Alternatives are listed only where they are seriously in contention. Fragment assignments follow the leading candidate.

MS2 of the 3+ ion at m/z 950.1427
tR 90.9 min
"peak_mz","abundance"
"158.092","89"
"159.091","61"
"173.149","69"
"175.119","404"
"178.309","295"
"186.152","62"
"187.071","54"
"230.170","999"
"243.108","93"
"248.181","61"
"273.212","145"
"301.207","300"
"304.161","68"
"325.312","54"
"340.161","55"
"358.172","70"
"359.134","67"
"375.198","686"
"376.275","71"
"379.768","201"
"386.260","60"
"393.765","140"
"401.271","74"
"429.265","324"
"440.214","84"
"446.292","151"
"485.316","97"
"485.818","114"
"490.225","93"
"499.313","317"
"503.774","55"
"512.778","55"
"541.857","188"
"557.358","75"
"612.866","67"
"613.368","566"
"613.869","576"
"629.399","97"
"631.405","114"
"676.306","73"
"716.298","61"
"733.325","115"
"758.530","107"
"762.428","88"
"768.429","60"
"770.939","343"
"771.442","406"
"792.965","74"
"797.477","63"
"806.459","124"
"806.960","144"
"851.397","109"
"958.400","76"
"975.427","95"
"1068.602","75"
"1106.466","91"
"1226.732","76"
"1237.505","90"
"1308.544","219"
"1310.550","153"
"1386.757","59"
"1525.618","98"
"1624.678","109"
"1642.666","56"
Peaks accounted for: cleaved tag = 230.170, y3 = 375.198, b7++ isotope = 613.869, b7++ = 613.368, b10++ isotope = 771.442, y1 = 175.119, b10++ = 770.939, b2 = 429.265, b5++ = 499.313, b1 = 301.207, y11 = 1308.544, a1 = 273.212, b11++ isotope = 806.960, b3++ = 393.765, b11++ = 806.459, y6 = 733.325, a3 = 758.530, y8 = 975.427, y4 = 490.225, internal NQ = 243.108, y9 = 1106.466, y10 = 1237.505, y1-NH3 = 158.092, b10-NH3++ = 762.428, internal PNID = 440.214, y8-NH3 = 958.400, a2 = 401.271, y5 = 676.306, y3-NH3 = 358.172, y2 = 304.161, internal GWD = 359.134, Imm-W = 159.091, y6-NH3 = 716.298, internal DA = 187.071
Putative peptide: [TMT6plex]-AQK[TMT6plex]PNIDVTDAMMNQGWDAER
Reliability: 99%
Modified residues: a TMT 6/10/11-plex tag on the N-terminus and a TMT 6/10/11-plex tag on K3
Mass error: +0.5 ppm
Explained intensity: 72%
Protein: Angiotensin-converting enzyme 2 (Ace2, Q8R0I0)
Residues: 286-306
Termini: one end was not made by the enzyme

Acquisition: The sample originates from Mus musculus. Conditions of this sample: material: jejunal tissue. Protein cleavage by trypsin. Acquisition: HCD on Orbitrap Fusion Lumos.